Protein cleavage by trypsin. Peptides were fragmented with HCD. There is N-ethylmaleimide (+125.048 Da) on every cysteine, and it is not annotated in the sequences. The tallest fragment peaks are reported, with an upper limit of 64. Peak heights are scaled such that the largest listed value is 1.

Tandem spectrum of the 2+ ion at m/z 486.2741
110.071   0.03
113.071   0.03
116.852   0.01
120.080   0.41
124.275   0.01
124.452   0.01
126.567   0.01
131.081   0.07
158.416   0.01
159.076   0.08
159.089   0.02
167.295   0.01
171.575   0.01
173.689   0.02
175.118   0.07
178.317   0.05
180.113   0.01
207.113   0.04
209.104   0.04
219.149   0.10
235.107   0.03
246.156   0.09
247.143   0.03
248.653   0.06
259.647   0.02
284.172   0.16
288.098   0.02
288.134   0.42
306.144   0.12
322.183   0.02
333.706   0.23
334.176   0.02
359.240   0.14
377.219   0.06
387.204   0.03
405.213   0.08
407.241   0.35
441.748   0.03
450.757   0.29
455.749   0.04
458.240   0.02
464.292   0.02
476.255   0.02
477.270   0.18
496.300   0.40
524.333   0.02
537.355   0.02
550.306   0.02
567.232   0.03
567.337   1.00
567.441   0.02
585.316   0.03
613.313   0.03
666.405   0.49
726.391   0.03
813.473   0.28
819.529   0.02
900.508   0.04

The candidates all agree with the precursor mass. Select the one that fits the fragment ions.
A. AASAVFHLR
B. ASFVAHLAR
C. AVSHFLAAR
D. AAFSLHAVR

The answer is B, ASFVAHLAR. Matched b and y ions: 3 for A, 19 for B, 5 for C and 3 for D.

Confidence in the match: 0.99
Assigned peaks:
y5: 567.337
y6: 666.405
b3-18: 288.134
immonium F: 120.080
y4: 496.300
y7(2+): 407.241
y8(2+): 450.757
y7: 813.473
y6(2+): 333.706
precursor-18(2+): 477.270
y5(2+): 284.172
y3: 359.240
b3: 306.144
internal FV-28: 219.149
y2: 246.156
b2: 159.076
b4: 405.213
y1: 175.118
a2: 131.081
a4: 377.219
y4(2+): 248.653
y8: 900.508
internal SF-28: 207.113
internal AH: 209.104
b6: 613.313
y8-18(2+): 441.748
internal SF: 235.107
b4-18: 387.204
a6: 585.316
internal FV: 247.143
b7: 726.391
immonium H: 110.071
internal SFV: 334.176
b5-18: 458.240
y5-17: 550.306
b5: 476.255